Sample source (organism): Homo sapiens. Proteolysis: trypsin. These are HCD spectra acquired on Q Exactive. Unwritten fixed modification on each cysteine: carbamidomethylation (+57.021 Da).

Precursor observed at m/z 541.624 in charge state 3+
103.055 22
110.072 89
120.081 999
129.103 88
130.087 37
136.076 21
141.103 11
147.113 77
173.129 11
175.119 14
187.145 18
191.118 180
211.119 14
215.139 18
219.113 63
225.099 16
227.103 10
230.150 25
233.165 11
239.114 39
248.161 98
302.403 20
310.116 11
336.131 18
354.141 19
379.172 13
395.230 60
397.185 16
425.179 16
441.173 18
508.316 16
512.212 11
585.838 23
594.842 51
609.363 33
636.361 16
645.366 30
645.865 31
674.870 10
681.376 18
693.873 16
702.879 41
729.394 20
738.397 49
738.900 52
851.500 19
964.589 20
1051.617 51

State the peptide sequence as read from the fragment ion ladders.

With a charge of 3+, the precursor at m/z 541.624 amounts to 1621.850 Da as a neutral molecule.

Reading from the C-terminal end, the y series starts at water plus a proton (19.018):
y1 147.113: +128.095 = K
y2 248.161: +101.048 = T
y3 395.230: +147.069 = F
y4 508.316: +113.086 = L/I
y5 609.363: +101.047 = T
y(n) 851.500: +242.137 = a mass that would fit E + L/I, or K + N
y(n) 964.589: +113.089 = L/I
y(n) 1051.617: +87.028 = S
Delta (MH+ - last y): 571.24 = residues left unassigned

Reading, N- to C-terminus: [gap 571.24]SL[gap 242.137]TLFTK (unresolved stretches are given as masses). Leu and Ile weigh the same, so both are written L.

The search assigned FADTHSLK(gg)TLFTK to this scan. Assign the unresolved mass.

FADTH accounts for the 571.24 gap (calc. 571.239).
K(gg) accounts for the 242.137 gap (calc. 242.138).
The peptide's calculated mass is 1621.846 Da.

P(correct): 99%
Ion assignments:
- 147.113: y1 +K
- 248.161: y2 +T
- 395.230: y3 +F
- 508.316: y4 +L
- 609.363: y5 +T
- 851.500: y6 +K(gg)
- 964.589: y7 +L
- 1051.617: y8 +S
- 594.842: y9²⁺ +H
- 645.366: y10²⁺ +T
- 702.879: y11²⁺ +D
- 738.397: y12²⁺ +A
- 219.113: b2 +FA
- 129.103: y1-H2O
- 130.087: y1-NH3
- 230.150: y2-H2O
- 585.838: y9-H2O²⁺
- 636.361: y10-H2O²⁺
- 693.873: y11-H2O²⁺
- 729.394: y12-H2O²⁺
- 191.118: a2
- 187.145: int. TL-CO
- 211.119: int. TH-CO
- 215.139: int. TL
- 225.099: int. HS
- 239.114: int. TH
- 336.131: int. DTH-H2O
- 354.141: int. DTH
- 425.179: int. ADTH
- 441.173: int. DTHS
- 110.072: immonium H
- 120.081: immonium F
- 645.865: y10²⁺ iso1
- 738.900: y12²⁺ iso1